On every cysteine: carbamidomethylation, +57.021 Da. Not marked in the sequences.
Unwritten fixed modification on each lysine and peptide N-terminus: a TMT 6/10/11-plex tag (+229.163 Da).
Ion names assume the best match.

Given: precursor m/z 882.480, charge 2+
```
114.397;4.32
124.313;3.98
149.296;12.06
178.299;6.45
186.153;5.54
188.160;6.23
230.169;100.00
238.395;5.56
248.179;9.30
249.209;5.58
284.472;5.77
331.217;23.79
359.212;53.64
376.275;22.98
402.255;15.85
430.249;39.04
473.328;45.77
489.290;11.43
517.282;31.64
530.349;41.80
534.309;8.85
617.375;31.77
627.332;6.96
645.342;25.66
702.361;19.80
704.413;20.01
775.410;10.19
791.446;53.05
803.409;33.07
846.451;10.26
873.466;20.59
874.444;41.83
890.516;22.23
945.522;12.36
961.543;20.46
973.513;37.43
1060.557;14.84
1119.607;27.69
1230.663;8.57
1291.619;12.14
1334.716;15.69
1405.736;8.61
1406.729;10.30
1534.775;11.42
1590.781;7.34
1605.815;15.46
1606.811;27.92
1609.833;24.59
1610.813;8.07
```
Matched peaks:
cleaved tag	230.169
b1	359.212
y6	791.446
y2	473.328
b7	874.444
y3	530.349
b2	430.249
b8	973.513
b6	803.409
y4	617.375
b3	517.282
b4	645.342
a1	331.217
y1	376.275
y7	890.516
parent-H2O^2	873.466
y8	961.543
y5	704.413
b5	702.361
a2	402.255
y12	1334.716
a8	945.522
b12	1291.619
a3	489.290
y13 M+1	1406.729
a7	846.451
a6	775.410
y13	1405.736
b4-H2O	627.332
Putative peptide: EASQGTAVSSSGPK, 99%
Bonds covered: 13 of 13
Protein: Arginine/serine-rich protein 1 (Rsrp1, Q3UC65)
Residues: 217-230
Organism: Mus musculus

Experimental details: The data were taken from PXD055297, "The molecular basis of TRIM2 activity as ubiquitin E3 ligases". Species listed for the study: Homo sapiens and Mus musculus. Proteolysis: trypsin. Frag. method: HCD.